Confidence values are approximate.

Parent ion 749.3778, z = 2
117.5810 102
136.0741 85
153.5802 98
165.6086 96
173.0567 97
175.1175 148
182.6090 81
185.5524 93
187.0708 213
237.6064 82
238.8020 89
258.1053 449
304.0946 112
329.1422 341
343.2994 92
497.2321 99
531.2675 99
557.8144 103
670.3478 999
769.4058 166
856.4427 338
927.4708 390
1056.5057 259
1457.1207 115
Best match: DAAALEASVPPETAR [firm, 99%]
Mods: none | Error: -4.0 ppm | Intensity explained: 70% | From protein: Oxidoreductase, Glucose/ribitol dehydrogenase family (NITMOv2_2534, A0A0K2GED2) | Organism: Nitrospira moscoviensis | Order not fixed by the main ion series: D1-A2, P10-A14
Peaks accounted for: 175.1175 = y1+, 187.0708 = b2+, 258.1053 = b3+, 329.1422 = b4+, 670.3478 = y6+, 769.4058 = y7+, 856.4427 = y8+, 927.4708 = y9+, 1056.5057 = y10+

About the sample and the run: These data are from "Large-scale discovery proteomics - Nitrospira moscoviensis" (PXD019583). Sample from Nitrospira moscoviensis. The sample: run type: fraction series; strain: M-1; genome: NZ_CP011801.1; material: cells; medium: NOB mineral salts medium with nitrite; setting: membrane bioreactor, steady state; extract: soluble protein fraction, high pH reversed-phase fractionated; fraction: high pH fraction 2. Proteins were cut into peptides with trypsin. Data acquired on Q Exactive.